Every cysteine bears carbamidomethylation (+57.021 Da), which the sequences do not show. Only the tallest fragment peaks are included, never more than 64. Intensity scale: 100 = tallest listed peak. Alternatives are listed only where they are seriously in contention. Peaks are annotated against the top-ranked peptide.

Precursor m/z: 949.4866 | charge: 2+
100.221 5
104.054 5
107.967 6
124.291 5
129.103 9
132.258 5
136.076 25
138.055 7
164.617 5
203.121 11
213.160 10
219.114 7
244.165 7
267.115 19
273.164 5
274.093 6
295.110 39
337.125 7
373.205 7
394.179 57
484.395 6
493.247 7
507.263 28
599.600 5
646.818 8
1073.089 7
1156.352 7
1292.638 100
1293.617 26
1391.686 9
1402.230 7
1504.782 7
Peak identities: 373.21 -> y(3) +PEK | 1292.64 -> y(11) | 646.82 -> y(11)^2+ | 1391.69 -> y(12) +V | 1504.78 -> y(13) +L | 295.11 -> b(2) +YM | 394.18 -> b(3) +V | 507.26 -> b(4) +L | 129.10 -> y(1)-18 | 267.12 -> a(2) | 213.16 -> internal VL | 104.05 -> Imm-M | 136.08 -> Imm-Y
Putative IDs: {"YMVLVPSQLYTETPEK": "very likely"}
Chemical formula: C87H136N18O27S
Mass error: +2.3 ppm
Share of listed intensity explained: 70%
Measured neutral mass: 1896.959 Da

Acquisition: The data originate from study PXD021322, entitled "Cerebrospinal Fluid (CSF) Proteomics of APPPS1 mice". Taxonomy: Mus musculus. Digestion protease: trypsin. Measured on Q Exactive (HCD).